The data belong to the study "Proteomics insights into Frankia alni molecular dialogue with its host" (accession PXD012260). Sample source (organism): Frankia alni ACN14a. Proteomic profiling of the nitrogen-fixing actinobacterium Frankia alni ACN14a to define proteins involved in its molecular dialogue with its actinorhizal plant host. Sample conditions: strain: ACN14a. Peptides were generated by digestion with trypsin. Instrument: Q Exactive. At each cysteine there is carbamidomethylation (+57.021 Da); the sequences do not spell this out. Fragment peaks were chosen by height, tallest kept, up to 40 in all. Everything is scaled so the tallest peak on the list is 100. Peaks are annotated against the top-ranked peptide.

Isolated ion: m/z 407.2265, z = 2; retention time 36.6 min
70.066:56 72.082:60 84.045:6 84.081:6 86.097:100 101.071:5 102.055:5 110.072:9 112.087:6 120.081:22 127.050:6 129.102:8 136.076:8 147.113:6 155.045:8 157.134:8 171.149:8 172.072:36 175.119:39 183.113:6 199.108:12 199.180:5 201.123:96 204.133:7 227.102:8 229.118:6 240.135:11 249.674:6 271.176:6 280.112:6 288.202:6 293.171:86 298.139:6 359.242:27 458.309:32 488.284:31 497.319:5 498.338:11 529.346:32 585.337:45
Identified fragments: [(175.119, "y(1)"), (288.202, "y(2)"), (359.242, "y(3)"), (488.284, "y(4)"), (585.337, "y(5)"), (293.171, "y(5)²⁺"), (229.118, "b(2)"), (271.176, "y(2)-NH3"), (201.123, "a(2)"), (199.108, "int PE-CO"), (227.102, "int PE"), (298.139, "int PEA"), (70.066, "immonium P"), (84.045, "immonium E-H2O"), (86.097, "immonium L/I"), (102.055, "immonium E"), (112.087, "immonium R-NH3")]
Assignment: DLPEALR
Confidence in the match: moderate
Alternatives: DLPEAIR, very weak
Leucine and isoleucine cannot be told apart here.